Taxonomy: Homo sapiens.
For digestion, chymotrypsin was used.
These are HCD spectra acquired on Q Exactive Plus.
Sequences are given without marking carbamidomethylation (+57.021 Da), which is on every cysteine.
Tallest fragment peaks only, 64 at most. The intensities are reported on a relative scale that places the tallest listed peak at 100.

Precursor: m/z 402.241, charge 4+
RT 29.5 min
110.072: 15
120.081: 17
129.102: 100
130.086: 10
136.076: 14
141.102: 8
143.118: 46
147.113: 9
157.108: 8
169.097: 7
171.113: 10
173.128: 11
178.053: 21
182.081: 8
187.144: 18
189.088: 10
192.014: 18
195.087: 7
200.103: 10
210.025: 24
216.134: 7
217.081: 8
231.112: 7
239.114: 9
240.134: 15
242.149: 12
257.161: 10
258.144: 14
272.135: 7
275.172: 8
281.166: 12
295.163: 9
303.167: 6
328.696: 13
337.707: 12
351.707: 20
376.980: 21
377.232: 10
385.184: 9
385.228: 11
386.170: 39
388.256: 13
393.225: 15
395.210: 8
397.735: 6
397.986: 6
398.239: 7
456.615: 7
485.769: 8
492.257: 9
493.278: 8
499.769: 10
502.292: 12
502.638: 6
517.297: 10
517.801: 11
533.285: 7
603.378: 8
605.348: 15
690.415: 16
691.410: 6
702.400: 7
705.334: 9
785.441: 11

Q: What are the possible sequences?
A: THRPPITISSKIQK
Chance of being right: 99%
Other candidates: -

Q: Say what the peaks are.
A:
ion	m/z
y1+ +K	147.113
y2+ +Q	275.172
y3+ +I	388.256
y5+ +SK	603.378
y6+ +S	690.415
y12+++	456.615
y13++++ +H	376.980
b2+ +TH	239.114
b3+ +R	395.210
b5++ +PP	295.163
b6+ +I	702.400
b6++	351.707
b9++ +TIS	502.292
y1-H2O+	129.102
y1-NH3+	130.086
y2-H2O+	257.161
y2-NH3+	258.144
b7-H2O+	785.441
b7-H2O++	393.225
b9-H2O++	493.278
precursor-H2O++++	397.735
precursor-NH3++++	397.986
SSK internal	303.167
Imm-H	110.072
y13++++ isotope	377.232
precursor-NH3++++ isotope	398.239